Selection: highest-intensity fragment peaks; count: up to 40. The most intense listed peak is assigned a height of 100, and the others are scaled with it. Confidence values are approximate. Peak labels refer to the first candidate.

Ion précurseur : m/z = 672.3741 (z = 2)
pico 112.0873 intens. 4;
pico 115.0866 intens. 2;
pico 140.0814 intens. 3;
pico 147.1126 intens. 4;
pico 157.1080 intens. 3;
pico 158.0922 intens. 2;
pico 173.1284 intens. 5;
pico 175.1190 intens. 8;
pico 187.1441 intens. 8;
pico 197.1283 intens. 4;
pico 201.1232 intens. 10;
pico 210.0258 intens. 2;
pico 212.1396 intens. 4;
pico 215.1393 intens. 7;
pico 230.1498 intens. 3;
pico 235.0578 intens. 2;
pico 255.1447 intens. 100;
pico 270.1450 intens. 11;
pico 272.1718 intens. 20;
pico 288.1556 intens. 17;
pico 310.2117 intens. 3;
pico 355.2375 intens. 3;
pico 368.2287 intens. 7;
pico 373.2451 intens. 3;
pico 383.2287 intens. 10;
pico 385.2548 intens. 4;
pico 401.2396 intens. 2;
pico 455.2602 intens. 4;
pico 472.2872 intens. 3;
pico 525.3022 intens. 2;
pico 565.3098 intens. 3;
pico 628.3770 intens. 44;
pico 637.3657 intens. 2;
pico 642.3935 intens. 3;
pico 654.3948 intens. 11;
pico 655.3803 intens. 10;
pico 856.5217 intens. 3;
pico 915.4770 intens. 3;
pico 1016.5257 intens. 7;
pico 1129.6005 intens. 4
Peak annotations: 147.1126 [y1], 915.4770 [y8], 1016.5257 [y9], 1129.6005 [y10], 565.3098 [y10++], 215.1393 [b2], 197.1283 [b2-H2O], 310.2117 [b3-H2O], 187.1441 [a2]
Plausible peptides:
- LTLTEDPKEAVK (confidence 90%)
PTMs: none
Calculated monoisotopic mass: 1342.7344 Da
Precursor mass error: -0.6 ppm
Matched intensity: 12%
Precursor neutral mass: 1342.734 Da

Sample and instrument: Proteins were subjected to digestion with trypsin. Analysis was carried out on Orbitrap Fusion. The peak lists were processed by MaxQuant, which moves fragments of known charge to their 1+ m/z.